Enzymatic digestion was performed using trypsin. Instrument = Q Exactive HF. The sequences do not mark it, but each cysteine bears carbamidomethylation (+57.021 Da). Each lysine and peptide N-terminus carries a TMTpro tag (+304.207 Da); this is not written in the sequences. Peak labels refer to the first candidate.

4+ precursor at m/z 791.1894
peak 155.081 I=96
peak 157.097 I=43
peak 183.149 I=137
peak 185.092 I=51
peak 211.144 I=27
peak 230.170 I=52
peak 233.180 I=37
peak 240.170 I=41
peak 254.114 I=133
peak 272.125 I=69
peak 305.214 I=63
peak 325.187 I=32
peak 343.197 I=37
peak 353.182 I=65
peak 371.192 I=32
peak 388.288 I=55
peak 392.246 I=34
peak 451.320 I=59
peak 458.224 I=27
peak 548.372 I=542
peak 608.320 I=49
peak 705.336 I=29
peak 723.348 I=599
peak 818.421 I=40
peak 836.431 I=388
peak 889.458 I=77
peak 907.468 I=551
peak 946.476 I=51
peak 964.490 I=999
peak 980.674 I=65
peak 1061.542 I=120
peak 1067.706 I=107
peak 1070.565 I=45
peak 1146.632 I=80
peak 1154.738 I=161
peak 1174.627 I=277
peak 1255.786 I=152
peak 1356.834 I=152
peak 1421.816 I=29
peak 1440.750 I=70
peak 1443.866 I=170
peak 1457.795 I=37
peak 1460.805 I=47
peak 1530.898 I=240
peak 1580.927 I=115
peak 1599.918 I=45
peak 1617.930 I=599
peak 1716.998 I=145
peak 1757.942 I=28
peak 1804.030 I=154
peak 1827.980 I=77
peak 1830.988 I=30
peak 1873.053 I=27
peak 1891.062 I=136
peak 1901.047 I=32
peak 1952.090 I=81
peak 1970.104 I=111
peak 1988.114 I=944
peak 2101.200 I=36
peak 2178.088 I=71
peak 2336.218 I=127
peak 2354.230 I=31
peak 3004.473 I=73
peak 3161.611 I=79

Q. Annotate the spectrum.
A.
155.081  int. GP
157.097  int. PS-28
183.149  int. PL-28
185.092  int. PS
211.144  int. PL
254.114  int. PSS-18
272.125  int. PSS
305.214  cleaved tag
371.192  int. PSSV
392.246  b1
451.320  y1
458.224  int. PSSVS
548.372  y2
608.320  b3
705.336  b4-18
723.348  b4
818.421  b5-18
836.431  b5
889.458  b6-18
907.468  b6
946.476  b7-18
964.490  b7
980.674  y3
1061.542  b8
1067.706  y4
1146.632  a9
1154.738  y5
1174.627  b9
1255.786  y6
1356.834  y7
1443.866  y8
1530.898  y9
1599.918  y10-18
1617.930  y10
1716.998  y11
1804.030  y12
1873.053  y13-18
1891.062  y13
1970.104  y14-18
1988.114  y14
2101.200  y15

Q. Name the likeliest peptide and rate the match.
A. SSEDLAGPLPSSVSSSTTSSKPK (99%)

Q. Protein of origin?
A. SH2B adapter protein 1 (Sh2b1, Q62985), residues 126 to 148 (not unique: other genes encoding it, 1).

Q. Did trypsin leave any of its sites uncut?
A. There are none.